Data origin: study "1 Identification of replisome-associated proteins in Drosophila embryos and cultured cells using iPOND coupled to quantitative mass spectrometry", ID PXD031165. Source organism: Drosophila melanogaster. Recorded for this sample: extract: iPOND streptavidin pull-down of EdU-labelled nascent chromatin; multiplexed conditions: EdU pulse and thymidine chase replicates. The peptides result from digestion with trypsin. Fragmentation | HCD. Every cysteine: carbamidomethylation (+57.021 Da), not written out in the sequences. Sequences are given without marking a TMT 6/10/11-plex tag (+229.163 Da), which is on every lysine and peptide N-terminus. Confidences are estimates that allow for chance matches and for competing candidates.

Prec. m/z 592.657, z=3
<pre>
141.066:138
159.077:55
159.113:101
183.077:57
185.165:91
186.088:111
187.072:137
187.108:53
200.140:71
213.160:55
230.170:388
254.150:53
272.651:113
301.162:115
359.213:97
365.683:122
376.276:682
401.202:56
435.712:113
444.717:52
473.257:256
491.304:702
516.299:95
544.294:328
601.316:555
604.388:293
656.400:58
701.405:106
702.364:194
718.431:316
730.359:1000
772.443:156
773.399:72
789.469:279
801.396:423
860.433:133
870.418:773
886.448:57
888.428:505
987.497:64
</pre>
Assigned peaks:
- 376.276: y1 +K
- 491.304: y2 +D
- 604.388: y3 +L
- 718.431: y4 +N
- 789.469: y5 +A
- 359.213: b1 +E
- 473.257: b2 +N
- 544.294: b3 +A
- 601.316: b4 +G
- 730.359: b5 +E
- 801.396: b6 +A
- 888.428: b7 +S
- 987.497: b8 +V
- 701.405: y4-NH3
- 772.443: y5-NH3
- 870.418: b7-H2O
- 516.299: a3
- 702.364: a5
- 773.399: a6
- 860.433: a7
- 141.066: internal AS-H2O
- 159.077: internal AS
- 159.113: internal SV-CO
- 186.088: internal NA
- 187.072: internal GE
- 187.108: internal SV
- 230.170: whole tag
Best candidate: ENAGEASVANLDK (prob. 99%)
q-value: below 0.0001 | Protein match: Succinate dehydrogenase [ubiquinone] flavoprotein subunit, mitochondrial (SdhA, Q94523) | Protein positions: 484-496 | Protein's organism: Drosophila melanogaster | Measured neutral mass: 1774.949 Da